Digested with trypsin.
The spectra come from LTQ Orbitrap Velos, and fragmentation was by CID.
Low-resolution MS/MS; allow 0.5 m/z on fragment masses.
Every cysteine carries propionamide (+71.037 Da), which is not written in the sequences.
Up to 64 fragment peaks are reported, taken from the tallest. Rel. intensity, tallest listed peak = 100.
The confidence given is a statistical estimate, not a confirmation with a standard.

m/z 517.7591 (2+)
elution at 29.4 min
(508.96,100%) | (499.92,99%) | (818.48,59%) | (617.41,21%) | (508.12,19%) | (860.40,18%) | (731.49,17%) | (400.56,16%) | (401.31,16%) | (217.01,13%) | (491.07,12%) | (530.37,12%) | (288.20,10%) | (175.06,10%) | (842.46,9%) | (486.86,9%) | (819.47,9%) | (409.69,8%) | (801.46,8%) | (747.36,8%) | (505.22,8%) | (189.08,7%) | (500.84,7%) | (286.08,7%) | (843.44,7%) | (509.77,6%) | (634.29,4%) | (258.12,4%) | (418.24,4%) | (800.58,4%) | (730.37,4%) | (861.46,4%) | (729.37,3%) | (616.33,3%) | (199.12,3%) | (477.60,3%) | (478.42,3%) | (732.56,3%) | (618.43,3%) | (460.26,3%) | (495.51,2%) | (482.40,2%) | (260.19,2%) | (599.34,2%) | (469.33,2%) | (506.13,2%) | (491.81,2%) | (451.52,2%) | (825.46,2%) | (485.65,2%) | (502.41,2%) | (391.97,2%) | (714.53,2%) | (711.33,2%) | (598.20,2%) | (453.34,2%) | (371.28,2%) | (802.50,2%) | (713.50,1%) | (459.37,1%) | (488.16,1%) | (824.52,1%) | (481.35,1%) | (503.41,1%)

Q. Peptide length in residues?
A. Its length is 9 residues.

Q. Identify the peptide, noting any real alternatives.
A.
1) DTSNSELIR, high

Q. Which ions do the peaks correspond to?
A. 175.06 is y(1), 189.08 is a(2), 199.12 is b(2)-18, 217.01 is b(2), 286.08 is b(3)-18, 288.20 is y(2), 401.31 is y(3), 409.69 is y(7)^2, 418.24 is b(4), 460.26 is y(8)^2, 505.22 is b(5), 506.13 is b(5) M+1, 508.96 is p-18^2, 530.37 is y(4), 599.34 is y(5)-18, 616.33 is b(6)-18, 617.41 is y(5), 618.43 is y(5) M+1, 634.29 is b(6), 729.37 is b(7)-18, 730.37 is b(7)-17, 731.49 is y(6), 732.56 is y(6) M+1, 747.36 is b(7), 801.46 is y(7)-17, 802.50 is y(7)-17 M+1, 818.48 is y(7), 819.47 is y(7) M+1, 842.46 is b(8)-18, 860.40 is b(8), 861.46 is b(8) M+1

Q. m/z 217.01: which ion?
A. Identity of m/z 217.01: b(2) - the first 2 residues (DT), charge 1+.

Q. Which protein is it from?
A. Radical SAM-superfamily protein (CD630_11580, Q18B18), residues 30 to 38.